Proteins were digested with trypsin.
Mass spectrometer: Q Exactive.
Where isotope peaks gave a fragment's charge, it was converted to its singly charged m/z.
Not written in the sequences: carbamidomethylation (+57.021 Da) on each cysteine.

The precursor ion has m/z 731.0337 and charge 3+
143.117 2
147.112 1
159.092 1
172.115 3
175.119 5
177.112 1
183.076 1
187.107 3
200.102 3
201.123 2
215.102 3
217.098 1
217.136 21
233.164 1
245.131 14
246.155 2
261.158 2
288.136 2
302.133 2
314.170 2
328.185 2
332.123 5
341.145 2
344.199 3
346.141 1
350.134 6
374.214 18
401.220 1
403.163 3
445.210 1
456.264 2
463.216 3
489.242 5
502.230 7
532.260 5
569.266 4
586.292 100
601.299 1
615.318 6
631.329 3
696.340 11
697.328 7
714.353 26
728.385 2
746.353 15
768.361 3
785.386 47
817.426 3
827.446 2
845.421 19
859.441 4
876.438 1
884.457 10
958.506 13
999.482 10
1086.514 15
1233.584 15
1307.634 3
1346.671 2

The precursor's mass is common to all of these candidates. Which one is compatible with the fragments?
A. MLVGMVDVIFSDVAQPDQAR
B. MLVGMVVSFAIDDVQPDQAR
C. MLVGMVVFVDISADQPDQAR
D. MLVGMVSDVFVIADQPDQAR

The answer is A.

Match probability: 99%
Explained peaks: 586.292: y5 | 785.386: y7 | 714.353: y6 | 217.136: a2 | 845.421: b8 | 374.214: y3 | 746.353: b7 | 1086.514: y10 | 1233.584: y11 | 245.131: b2 | 958.506: b9 | 696.340: y6-H2O | 999.482: y9 | 884.457: y8 | 697.328: y6-NH3 | 350.134: internal-FSD | 332.123: internal-FSD-H2O | 489.242: y4 | 175.119: y1 | 532.260: b5 | 569.266: y5-NH3 | 200.102: internal-AQ | 187.107: internal-VD-CO | 631.329: b6 | 403.163: internal-GMVD | 463.216: internal-IFSD | 1307.634: b12 | 768.361: y7-NH3 | 215.102: internal-VD | 344.199: b3 | 817.426: a8 | 302.133: internal-SDV | 246.155: y2 | 288.136: internal-VGM | 1346.671: y12 | 328.185: internal-DVI | 341.145: internal-QPD | 261.158: internal-IF | 314.170: internal-VDV | 233.164: internal-IF-CO | 401.220: b4 | 445.210: internal-MVDV | 346.141: internal-MVD